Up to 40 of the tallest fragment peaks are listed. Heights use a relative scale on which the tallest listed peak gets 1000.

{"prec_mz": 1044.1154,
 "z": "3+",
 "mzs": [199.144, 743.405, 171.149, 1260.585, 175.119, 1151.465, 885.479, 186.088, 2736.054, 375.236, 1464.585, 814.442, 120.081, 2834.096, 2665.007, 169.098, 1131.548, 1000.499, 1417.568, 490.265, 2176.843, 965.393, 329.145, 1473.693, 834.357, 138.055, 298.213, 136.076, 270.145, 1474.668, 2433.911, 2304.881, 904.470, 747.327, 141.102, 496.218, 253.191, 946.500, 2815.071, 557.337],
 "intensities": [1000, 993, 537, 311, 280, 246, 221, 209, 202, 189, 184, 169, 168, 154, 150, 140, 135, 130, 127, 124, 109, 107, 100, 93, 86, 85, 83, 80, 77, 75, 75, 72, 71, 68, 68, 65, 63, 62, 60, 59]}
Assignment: VVVPATEEEAEVDEFPTDGEMSAQEEDR and a sodium ion in place of a proton (+21.982 Da), position not fixed by the fragments
Est. probability: 0.40
Measured neutral mass: 3129.324 Da
What each peak is: imm(F) (120.081), int PA-CO (141.102), int PA (169.098), a2 (171.149), y1 (175.119), b2 (199.144), int PAT (270.145), b3 (298.213), int AQE (329.145), y6 (747.327), y7 (834.357), y8 (965.393), y10 (1151.465), y13 (1464.585), y19 (2176.843), y23 (2665.007), y24 (2736.054), y25-H2O (2815.071)

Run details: Sample from Homo sapiens. Proteolysis was carried out with trypsin. Instrument for these spectra: Q Exactive. Processing: isotope clusters collapsed and converted to charge 1; other peaks left as measured.